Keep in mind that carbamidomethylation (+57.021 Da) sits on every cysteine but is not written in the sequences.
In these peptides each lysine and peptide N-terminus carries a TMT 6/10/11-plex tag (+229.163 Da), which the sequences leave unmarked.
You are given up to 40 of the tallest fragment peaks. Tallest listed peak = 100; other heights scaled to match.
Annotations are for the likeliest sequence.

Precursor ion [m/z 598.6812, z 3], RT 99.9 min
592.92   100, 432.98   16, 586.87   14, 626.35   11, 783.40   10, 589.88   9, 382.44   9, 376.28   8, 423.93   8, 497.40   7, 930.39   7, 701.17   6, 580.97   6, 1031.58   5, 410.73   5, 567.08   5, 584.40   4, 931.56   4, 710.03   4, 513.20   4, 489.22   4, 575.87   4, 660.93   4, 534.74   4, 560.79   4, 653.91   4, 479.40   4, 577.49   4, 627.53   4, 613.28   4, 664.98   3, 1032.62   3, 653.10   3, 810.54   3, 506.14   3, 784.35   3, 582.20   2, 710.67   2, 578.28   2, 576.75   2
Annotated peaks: 613.28 y4 | 783.40 y6 | 930.39 y7 | 1031.58 y8 | 513.20 b3 | 626.35 b4 | 382.44 b5 2+ | 432.98 b6 2+ | 534.74 b8 2+ | 664.98 b10 2+ | 810.54 b12 2+ | 592.92 parent-H2O 3+ | 627.53 b4 isotope | 784.35 y6 isotope | 931.56 y7 isotope | 1032.62 y8 isotope
Sequences that fit:
1. LVALHTFGLFYQR	0.99
Modified residues: only the fixed ones
Monoisotopic mass: 1793.0191 Da
Precursor error: +1.5 ppm
Explained intensity: 61%
Backbone bonds with an ion: 9 of 12
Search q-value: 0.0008
Taxon: Homo sapiens
Neutral mass: 1793.022 Da
Residues whose order the peaks leave open: L1-A3, Y11-Q12

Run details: Taxon: Homo sapiens. Sample details: material: cells; health: high grade serous ovarian cancer; extract: acetyl-lysine peptide enrichment (acetylome); multiplexed conditions: cell line pairs (platinum-sensitive and resistant), carboplatin 8 h, 24 h or vehicle, plus bridge channel. Protease: trypsin. Instrument used: Orbitrap Fusion. Fragmentation used: CID. Low-resolution MS/MS; allow 0.5 m/z on fragment masses.